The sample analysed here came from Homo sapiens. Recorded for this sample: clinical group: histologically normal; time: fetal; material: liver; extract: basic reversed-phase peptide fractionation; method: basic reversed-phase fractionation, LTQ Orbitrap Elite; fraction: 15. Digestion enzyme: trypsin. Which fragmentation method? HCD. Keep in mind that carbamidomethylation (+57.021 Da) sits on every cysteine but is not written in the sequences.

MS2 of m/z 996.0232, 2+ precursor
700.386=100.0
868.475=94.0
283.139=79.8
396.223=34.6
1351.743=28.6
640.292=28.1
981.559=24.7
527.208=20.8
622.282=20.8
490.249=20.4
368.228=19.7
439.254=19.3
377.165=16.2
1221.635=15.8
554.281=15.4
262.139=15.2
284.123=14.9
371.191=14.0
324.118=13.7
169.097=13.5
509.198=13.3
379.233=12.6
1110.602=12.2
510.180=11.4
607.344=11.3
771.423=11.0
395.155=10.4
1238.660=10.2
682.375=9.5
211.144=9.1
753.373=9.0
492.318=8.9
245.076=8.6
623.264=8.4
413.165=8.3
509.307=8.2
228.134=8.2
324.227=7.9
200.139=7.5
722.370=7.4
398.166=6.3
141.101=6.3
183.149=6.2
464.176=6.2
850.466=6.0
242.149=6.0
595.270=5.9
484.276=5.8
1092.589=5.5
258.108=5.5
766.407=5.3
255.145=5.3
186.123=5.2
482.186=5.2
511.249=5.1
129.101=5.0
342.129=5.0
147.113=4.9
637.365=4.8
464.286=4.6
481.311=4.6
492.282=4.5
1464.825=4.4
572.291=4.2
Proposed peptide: EDPANILQELPAPLLDDK
Posterior probability: 0.99
Formula: C88H143N21O31 | Mass error: +3.0 ppm | Backbone bonds with an ion: 15 of 17
Marked peaks:
y1-H2O: 129.101
int. PA-CO: 141.101
y1: 147.113
int. PA: 169.097
int. LP-CO: 183.149
int. NI-CO: 200.139
int. LP: 211.144
int. NI: 228.134
int. LQ: 242.149
b2: 245.076
int. QE: 258.108
y2: 262.139
int. PAN: 283.139
int. DPA: 284.123
b3-H2O: 324.118
int. PLL: 324.227
b3: 342.129
int. LQE: 371.191
y3: 377.165
int. LPAP: 379.233
b4-H2O: 395.155
int. PANI: 396.223
int. DPAN: 398.166
b4: 413.165
int. PLLD: 439.254
int. ILQE: 484.276
y4: 490.249
int. PAPLL: 492.318
b5-H2O: 509.198
int. PANIL: 509.307
b5-NH3: 510.180
b5: 527.208
int. PLLDD: 554.281
int. PAPLLD: 607.344
b6-H2O: 622.282
b6-NH3: 623.264
int. PANILQ: 637.365
b6: 640.292
y6-H2O: 682.375
y6: 700.386
b7: 753.373
y7: 771.423
y8-H2O: 850.466
y8: 868.475
y9: 981.559
y10-H2O: 1092.589
y10: 1110.602
y11-NH3: 1221.635
y11: 1238.660
y12: 1351.743
y13: 1464.825